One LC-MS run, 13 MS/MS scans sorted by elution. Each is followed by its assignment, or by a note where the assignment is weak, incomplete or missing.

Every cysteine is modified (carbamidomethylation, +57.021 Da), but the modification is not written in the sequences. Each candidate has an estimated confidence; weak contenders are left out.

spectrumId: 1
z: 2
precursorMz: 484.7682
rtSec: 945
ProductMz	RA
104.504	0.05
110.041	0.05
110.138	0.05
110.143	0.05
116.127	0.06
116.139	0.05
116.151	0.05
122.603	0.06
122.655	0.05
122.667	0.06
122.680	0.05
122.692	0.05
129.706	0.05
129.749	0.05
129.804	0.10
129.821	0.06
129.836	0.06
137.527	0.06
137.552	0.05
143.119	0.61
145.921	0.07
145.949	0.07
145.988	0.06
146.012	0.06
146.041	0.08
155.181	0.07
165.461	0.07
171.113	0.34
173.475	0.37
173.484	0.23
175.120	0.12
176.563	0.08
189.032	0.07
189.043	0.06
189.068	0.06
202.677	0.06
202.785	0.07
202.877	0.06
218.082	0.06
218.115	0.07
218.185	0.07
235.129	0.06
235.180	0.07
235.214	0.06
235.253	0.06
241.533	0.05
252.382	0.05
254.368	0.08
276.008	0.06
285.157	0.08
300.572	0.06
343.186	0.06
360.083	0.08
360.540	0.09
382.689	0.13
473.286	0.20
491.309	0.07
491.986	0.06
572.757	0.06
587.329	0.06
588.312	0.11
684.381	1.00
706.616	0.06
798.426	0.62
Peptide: AVNPNAQVR
Confidence: 0.98
Other candidates: none found
Share of listed intensity explained: 43% | Source protein: Membrane protein, Bmp family (DVU_1067, Q72D62) | Protein's organism: Nitratidesulfovibrio vulgaris | Observed mass: 967.522 Da
Fragment ions:
m/z 143.119: a2
m/z 171.113: b2
m/z 175.120: y1
m/z 285.157: b3
m/z 473.286: y4
m/z 587.329: y5
m/z 684.381: y6
m/z 798.426: y7

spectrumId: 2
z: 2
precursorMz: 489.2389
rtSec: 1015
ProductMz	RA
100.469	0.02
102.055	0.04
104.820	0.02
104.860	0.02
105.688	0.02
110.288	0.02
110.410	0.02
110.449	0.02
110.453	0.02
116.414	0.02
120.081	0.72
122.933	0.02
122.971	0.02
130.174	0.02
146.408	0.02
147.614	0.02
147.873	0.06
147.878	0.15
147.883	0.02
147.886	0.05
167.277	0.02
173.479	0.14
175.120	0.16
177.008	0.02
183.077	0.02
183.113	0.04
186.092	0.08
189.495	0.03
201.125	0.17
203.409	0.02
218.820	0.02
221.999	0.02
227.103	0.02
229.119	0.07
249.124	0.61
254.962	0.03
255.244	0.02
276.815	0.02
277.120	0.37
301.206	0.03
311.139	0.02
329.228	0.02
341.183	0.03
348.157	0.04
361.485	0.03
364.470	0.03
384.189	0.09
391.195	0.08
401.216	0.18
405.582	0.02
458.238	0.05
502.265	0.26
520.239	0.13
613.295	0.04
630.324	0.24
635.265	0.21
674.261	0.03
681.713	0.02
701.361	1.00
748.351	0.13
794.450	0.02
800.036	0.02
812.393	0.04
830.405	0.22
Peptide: FEAQTPER
Confidence: 0.99
Other candidates: none found
Share of listed intensity explained: 65% | Source protein: Phosphomannomutase (DVU_0685, Q72E93) | Protein's organism: Nitratidesulfovibrio vulgaris | Observed mass: 976.463 Da
Fragment ions:
m/z 102.055: immonium E
m/z 120.081: immonium F
m/z 175.120: y1
m/z 227.103: int. PE
m/z 249.124: a2
m/z 277.120: b2
m/z 348.157: b3
m/z 384.189: y3-NH3
m/z 401.216: y3
m/z 502.265: y4
m/z 613.295: y5-NH3
m/z 630.324: y5
m/z 701.361: y6
m/z 812.393: y7-H2O
m/z 830.405: y7

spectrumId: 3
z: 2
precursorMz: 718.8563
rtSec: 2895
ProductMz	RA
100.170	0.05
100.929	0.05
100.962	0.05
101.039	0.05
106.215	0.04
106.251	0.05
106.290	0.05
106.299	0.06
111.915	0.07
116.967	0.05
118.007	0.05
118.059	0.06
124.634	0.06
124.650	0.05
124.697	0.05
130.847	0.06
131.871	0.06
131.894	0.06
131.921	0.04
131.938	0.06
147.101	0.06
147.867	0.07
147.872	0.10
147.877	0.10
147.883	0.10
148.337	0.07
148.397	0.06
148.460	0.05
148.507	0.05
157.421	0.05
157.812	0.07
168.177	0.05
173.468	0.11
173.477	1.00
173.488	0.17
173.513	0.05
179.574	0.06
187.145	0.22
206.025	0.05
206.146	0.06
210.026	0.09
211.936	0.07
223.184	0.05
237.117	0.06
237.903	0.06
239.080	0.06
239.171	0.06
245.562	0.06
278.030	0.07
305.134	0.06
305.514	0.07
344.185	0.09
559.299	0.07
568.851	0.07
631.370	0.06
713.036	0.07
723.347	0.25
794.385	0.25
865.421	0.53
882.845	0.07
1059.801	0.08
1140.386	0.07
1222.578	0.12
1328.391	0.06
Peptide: TIEEVAASMGTTAR
Confidence: 0.90
Other candidates: none found
Share of listed intensity explained: 24% | Source protein: Diaminopimelate decarboxylase (lysA-1, Q72BI9) | Protein's organism: Nitratidesulfovibrio vulgaris | Observed mass: 1435.698 Da
Fragment ions:
m/z 187.145: a2
m/z 344.185: b3
m/z 723.347: y7
m/z 794.385: y8
m/z 865.421: y9
m/z 1222.578: y12

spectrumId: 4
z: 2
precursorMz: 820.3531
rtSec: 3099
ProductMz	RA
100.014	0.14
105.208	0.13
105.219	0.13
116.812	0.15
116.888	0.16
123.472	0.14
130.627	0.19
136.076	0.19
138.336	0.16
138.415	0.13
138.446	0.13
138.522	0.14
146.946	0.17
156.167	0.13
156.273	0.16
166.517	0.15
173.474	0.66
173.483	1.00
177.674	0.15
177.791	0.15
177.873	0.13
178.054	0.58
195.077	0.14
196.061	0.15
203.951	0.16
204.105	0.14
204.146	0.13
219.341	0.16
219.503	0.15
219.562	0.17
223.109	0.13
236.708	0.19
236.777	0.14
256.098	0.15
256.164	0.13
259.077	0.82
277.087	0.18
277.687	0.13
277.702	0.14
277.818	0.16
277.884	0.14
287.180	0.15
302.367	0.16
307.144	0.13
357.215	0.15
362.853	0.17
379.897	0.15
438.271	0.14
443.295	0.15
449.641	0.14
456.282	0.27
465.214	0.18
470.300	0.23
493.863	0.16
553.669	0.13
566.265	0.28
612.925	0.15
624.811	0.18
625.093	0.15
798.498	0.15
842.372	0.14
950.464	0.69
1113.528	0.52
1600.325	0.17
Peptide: EM(+15.99)YSYGDVLTCSAK
Confidence: 0.90
Other candidates: none found
Share of listed intensity explained: 21% | Source protein: Tryptophanase (tnaA, Q729Z3) | Protein's organism: Nitratidesulfovibrio vulgaris | Observed mass: 1638.692 Da
Fragment ions:
m/z 136.076: immonium Y
m/z 259.077: b2-H2O
m/z 277.087: b2
m/z 465.214: y4
m/z 566.265: y5
m/z 950.464: y9
m/z 1113.528: y10

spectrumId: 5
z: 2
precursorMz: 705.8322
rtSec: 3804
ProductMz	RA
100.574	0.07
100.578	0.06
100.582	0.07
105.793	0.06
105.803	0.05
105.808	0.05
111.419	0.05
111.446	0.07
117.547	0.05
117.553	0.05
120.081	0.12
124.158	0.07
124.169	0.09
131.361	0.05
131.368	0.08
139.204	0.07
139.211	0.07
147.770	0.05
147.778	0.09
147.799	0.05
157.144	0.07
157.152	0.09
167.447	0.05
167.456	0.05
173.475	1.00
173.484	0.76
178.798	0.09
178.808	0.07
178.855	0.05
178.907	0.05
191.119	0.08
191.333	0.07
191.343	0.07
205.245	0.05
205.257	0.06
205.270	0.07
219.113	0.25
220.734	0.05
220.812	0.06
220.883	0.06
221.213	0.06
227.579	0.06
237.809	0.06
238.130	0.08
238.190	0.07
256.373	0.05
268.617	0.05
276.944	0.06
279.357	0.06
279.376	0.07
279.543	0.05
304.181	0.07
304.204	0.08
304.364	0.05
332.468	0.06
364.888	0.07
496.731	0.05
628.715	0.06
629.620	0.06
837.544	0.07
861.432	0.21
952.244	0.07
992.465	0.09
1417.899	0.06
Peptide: FAAEMGGSLDDLGK
Confidence: 0.60
Other candidates: none of these (0.40)
Observed mass: 1409.650 Da
Fragment ions:
m/z 120.081: immonium F
m/z 191.119: a2
m/z 219.113: b2
m/z 496.731: y10(2+)
m/z 861.432: y9
m/z 992.465: y10

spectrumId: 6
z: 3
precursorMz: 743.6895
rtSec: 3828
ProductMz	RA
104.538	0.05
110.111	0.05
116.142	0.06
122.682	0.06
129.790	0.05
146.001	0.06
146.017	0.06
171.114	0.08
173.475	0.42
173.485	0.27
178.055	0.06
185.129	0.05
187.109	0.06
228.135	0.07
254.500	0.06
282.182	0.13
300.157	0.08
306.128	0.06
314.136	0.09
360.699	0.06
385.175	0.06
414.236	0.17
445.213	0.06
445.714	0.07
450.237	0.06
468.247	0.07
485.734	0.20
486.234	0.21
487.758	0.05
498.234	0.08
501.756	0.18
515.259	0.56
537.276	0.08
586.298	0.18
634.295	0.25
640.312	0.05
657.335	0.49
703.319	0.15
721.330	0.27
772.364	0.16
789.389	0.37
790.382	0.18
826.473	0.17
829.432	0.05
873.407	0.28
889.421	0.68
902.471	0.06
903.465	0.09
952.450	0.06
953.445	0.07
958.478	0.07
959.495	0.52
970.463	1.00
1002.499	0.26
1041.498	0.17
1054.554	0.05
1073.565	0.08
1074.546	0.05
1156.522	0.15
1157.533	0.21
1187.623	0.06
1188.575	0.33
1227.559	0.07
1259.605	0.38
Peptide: GRFTGDSPALADAPTDAAPERN
Confidence: 0.99
Other candidates: none found
Share of listed intensity explained: 70% | Source protein: Uncharacterized protein (DVU_2105, Q72A92) | Protein's organism: Nitratidesulfovibrio vulgaris | Observed mass: 2228.047 Da
Fragment ions:
m/z 185.129: int. AL
m/z 282.182: int. PAL
m/z 300.157: int. LAD
m/z 314.136: int. PTD
m/z 385.175: int. DAPT
m/z 445.213: b9(2+)
m/z 445.714: b9(2+) iso1
m/z 468.247: int. PALAD
m/z 485.734: y9(2+)
m/z 486.234: y9(2+) iso1
m/z 498.234: y4-NH3
m/z 501.756: b10(2+)
m/z 515.259: y4
m/z 537.276: b11(2+)
m/z 586.298: y5
m/z 634.295: b6
m/z 640.312: y6-NH3
m/z 657.335: y6
m/z 703.319: b7-H2O
m/z 721.330: b7
m/z 772.364: y7
m/z 789.389: y16-H2O(2+)
m/z 873.407: y8
m/z 889.421: b9
m/z 952.450: y9-H2O
m/z 953.445: y9-NH3
m/z 970.463: y9
m/z 1002.499: b10
m/z 1041.498: y10
m/z 1156.522: y11
m/z 1157.533: y11 iso1
m/z 1188.575: b12
m/z 1227.559: y12
m/z 1259.605: b13

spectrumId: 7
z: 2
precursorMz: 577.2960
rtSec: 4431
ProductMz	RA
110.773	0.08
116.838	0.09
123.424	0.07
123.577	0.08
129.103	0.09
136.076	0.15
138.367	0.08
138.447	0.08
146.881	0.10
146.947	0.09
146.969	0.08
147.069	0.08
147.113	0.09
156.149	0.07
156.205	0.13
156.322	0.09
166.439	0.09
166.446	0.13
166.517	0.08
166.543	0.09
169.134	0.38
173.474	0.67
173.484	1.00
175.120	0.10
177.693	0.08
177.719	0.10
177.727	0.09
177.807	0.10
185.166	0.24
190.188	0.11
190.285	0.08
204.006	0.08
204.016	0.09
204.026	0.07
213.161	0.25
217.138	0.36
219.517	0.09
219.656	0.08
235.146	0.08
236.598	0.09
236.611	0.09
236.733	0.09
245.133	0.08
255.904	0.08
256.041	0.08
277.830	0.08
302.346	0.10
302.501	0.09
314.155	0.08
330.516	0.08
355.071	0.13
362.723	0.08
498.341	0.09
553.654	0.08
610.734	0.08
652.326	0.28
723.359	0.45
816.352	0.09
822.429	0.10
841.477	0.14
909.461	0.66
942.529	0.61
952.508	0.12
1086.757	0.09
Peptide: LMSVAGAYWR
Confidence: 0.99
Other candidates: none found
Share of listed intensity explained: 23% | Source protein: Threonine--tRNA ligase (thrS, Q728R5) | Protein's organism: Nitratidesulfovibrio vulgaris | Observed mass: 1152.577 Da
Fragment ions:
m/z 136.076: immonium Y
m/z 175.120: y1
m/z 217.138: a2
m/z 245.133: b2
m/z 314.155: b3-H2O
m/z 652.326: y5
m/z 723.359: y6
m/z 822.429: y7
m/z 909.461: y8

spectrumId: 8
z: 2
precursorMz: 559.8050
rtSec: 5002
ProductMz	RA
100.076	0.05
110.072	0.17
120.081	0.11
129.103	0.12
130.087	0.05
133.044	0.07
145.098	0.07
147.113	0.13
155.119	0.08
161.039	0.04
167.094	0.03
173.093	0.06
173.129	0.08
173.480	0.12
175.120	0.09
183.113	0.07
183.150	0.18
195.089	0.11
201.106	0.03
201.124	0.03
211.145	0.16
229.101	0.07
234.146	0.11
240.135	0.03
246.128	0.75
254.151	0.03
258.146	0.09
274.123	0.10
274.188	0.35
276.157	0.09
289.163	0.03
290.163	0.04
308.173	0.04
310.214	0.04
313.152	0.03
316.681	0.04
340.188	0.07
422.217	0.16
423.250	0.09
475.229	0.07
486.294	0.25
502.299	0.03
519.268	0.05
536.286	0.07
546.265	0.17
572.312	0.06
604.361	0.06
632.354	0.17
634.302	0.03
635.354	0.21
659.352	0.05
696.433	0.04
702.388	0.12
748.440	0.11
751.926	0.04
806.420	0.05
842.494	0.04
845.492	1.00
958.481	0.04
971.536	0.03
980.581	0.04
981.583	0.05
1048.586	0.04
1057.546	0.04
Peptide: CLPLVFDVR
Confidence: 0.99
Other candidates: none found
Share of listed intensity explained: 49% | Source protein: Oxidoreductase, short-chain dehydrogenase/reductase family (DVU_1784, Q72B54) | Protein's organism: Nitratidesulfovibrio vulgaris | Observed mass: 1117.595 Da
Fragment ions:
m/z 120.081: immonium F
m/z 133.044: a1
m/z 175.120: y1
m/z 183.150: int. LP-CO
m/z 211.145: int. LP
m/z 246.128: a2
m/z 274.123: b2
m/z 274.188: y2
m/z 310.214: int. PLV
m/z 423.250: y7(2+)
m/z 536.286: y4
m/z 572.312: int. PLVFD
m/z 635.354: y5
m/z 748.440: y6
m/z 845.492: y7
Probable co-eluting peptide: HGLNPIPIEK [z=2] - y1 147.113, b2 195.089, y2 276.157, b3 308.173, b4 422.217, y4 486.294, b5 519.268, b6 632.354, y6 696.433, b8 842.494, b9 971.536, y9 980.581

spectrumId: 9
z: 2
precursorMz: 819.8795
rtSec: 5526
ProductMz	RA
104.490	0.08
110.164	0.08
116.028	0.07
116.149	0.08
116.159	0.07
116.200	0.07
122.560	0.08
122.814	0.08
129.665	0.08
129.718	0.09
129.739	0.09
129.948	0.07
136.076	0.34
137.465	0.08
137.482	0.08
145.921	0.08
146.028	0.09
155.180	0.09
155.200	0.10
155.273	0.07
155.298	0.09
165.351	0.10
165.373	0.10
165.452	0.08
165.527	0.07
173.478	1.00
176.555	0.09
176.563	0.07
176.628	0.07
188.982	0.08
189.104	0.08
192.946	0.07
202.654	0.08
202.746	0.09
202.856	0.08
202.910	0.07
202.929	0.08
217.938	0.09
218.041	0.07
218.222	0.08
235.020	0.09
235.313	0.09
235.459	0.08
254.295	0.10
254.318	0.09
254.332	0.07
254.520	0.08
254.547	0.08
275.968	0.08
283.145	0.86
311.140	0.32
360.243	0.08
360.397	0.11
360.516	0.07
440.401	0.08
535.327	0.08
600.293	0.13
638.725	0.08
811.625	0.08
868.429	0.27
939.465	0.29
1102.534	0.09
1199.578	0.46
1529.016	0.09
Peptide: YFEPYASDMGLAFK
Confidence: 0.90
Other candidates: none found
Share of listed intensity explained: 34% | Source protein: glycogen phosphorylase (DVU_2349, Q729K1) | Protein's organism: Nitratidesulfovibrio vulgaris | Observed mass: 1637.744 Da
Fragment ions:
m/z 136.076: immonium Y
m/z 283.145: a2
m/z 311.140: b2
m/z 535.327: y5
m/z 600.293: y11(2+)
m/z 868.429: y8
m/z 939.465: y9
m/z 1102.534: y10
m/z 1199.578: y11

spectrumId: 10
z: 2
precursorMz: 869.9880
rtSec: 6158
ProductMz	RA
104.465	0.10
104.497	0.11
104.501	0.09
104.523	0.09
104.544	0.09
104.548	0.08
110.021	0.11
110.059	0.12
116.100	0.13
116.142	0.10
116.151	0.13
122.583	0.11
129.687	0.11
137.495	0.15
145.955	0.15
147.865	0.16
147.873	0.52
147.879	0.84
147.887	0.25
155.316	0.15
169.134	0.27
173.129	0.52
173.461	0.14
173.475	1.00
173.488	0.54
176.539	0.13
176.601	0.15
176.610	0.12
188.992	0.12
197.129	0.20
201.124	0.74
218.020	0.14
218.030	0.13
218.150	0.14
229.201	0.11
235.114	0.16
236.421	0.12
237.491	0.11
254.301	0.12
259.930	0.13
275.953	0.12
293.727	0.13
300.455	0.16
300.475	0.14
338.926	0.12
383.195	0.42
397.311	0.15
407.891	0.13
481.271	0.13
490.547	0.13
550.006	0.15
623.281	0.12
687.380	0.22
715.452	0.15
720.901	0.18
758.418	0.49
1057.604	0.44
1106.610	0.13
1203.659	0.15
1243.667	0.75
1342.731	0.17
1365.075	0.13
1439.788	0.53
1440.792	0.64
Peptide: TVVPVGESVLAALEQAR
Confidence: 0.90
Other candidates: none found
Share of listed intensity explained: 34% | Source protein: histidine kinase (DVU_2968, Q726Y8) | Protein's organism: Nitratidesulfovibrio vulgaris | Observed mass: 1737.961 Da
Fragment ions:
m/z 173.129: a2
m/z 201.124: b2
m/z 383.195: int. PVGE
m/z 687.380: y6
m/z 758.418: y7
m/z 1057.604: y10
m/z 1243.667: y12
m/z 1342.731: y13
m/z 1439.788: y14
m/z 1440.792: y14 iso1

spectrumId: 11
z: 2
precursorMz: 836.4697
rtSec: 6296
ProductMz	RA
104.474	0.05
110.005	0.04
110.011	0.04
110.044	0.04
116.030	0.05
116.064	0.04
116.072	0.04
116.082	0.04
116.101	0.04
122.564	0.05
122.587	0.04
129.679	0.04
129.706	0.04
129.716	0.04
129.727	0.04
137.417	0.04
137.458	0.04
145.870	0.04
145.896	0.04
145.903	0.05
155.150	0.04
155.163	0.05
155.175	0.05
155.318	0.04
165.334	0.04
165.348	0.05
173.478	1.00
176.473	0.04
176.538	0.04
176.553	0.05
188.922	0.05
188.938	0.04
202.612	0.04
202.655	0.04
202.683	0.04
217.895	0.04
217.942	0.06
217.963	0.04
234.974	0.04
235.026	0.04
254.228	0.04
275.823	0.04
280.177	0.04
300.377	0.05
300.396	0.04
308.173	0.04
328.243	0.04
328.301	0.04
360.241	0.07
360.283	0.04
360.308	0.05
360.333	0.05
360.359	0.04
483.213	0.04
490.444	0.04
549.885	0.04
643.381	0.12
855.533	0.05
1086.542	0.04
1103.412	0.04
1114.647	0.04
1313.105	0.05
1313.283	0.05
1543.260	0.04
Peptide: IGGEEFAIVLPGASALK
Confidence: 0.60
Other candidates: none of these (0.40)
Observed mass: 1670.925 Da
Fragment ions:
m/z 643.381: y7
m/z 855.533: y9

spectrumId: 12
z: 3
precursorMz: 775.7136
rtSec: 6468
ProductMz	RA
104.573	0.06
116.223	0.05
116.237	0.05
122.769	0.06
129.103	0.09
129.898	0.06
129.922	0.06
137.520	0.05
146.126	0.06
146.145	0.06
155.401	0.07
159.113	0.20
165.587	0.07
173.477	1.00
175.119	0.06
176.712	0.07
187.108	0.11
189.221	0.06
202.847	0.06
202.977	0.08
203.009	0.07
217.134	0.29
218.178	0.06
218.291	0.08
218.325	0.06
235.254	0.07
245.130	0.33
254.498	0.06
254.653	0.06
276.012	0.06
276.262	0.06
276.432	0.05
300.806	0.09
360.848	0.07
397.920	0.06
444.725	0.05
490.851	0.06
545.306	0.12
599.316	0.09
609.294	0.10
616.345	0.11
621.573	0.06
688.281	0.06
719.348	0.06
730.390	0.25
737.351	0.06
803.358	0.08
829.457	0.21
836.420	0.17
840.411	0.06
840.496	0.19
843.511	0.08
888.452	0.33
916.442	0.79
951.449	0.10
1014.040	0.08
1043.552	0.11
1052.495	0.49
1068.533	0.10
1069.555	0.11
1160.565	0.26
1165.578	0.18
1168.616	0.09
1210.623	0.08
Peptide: ETERETGIPFITDVQDEFAK
Confidence: 0.90
Other candidates: none found
Share of listed intensity explained: 32% | Source protein: Glutamate synthase domain-containing protein (DVU_0671, Q72EA7) | Protein's organism: Nitratidesulfovibrio vulgaris | Observed mass: 2324.119 Da
Fragment ions:
m/z 129.103: y1-H2O
m/z 609.294: y5
m/z 737.351: y6
m/z 803.358: b7
m/z 836.420: y7
m/z 888.452: a8
m/z 916.442: b8
m/z 951.449: y8
m/z 1052.495: y9
m/z 1160.565: b10
m/z 1165.578: y10
Probable co-eluting peptide: SVLADDRPDVVIDVVNAGALER [z=3] - y1 175.119, b2 187.108, y5 545.306, y6 616.345, y7 730.390, y8 829.457, y10 1043.552, b10 1068.533

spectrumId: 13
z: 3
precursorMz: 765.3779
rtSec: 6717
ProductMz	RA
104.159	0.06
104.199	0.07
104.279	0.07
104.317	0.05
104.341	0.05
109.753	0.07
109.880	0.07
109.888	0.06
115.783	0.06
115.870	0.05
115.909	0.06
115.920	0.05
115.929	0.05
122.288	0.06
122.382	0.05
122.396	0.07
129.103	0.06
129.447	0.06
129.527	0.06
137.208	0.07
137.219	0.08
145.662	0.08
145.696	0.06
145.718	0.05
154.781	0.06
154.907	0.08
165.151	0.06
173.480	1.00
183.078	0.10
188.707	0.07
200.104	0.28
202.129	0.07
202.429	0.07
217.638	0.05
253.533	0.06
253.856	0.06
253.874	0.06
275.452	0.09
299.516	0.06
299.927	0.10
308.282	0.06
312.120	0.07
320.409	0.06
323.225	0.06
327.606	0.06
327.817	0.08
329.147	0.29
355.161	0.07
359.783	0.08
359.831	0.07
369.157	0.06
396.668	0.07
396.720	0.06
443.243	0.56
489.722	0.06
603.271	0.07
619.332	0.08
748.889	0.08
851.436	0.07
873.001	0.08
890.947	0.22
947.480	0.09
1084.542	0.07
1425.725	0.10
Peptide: AQEVSPADAPMLHAMVDELAAK
Confidence: 0.90
Other candidates: none found
Share of listed intensity explained: 18% | Source protein: Protease HtpX homolog (htpX, Q728V8) | Protein's organism: Nitratidesulfovibrio vulgaris | Observed mass: 2293.112 Da
Fragment ions:
m/z 129.103: y1-H2O
m/z 183.078: b2-NH3
m/z 200.104: b2
m/z 312.120: b3-NH3
m/z 329.147: b3
m/z 748.889: y14(2+)
m/z 947.480: y9
m/z 1084.542: y10
m/z 1425.725: y13

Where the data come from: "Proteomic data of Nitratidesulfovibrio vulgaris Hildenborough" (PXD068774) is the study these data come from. The sample under study is from Nitratidesulfovibrio vulgaris str. Hildenborough. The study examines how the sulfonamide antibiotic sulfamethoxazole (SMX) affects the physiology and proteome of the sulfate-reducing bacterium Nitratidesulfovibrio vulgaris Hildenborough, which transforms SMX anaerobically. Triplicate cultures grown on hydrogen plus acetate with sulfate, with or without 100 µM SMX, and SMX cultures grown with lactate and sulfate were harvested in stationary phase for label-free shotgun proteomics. Cell pellets freeze-thaw lysed, deoxycholate, DTT/IAA, in-solution trypsin digestion, BSA spike, C18 ziptip desalting; nanoLC C18 120-min gradient, Orbitrap Fusion positive mode, CID MS2 in ion trap, label-free. Recorded for this sample: strain: Hildenborough DSM 644; material: whole cell pellet; treatment: no sulfamethoxazole; dose: 0 µM; medium: hydrogen, acetate, sulfate; time: day 31, late stationary phase; extract: tryptic digest of crude extract. Digestion of the proteins employed trypsin. Peptides were fragmented with HCD and the spectra were recorded on Orbitrap Fusion.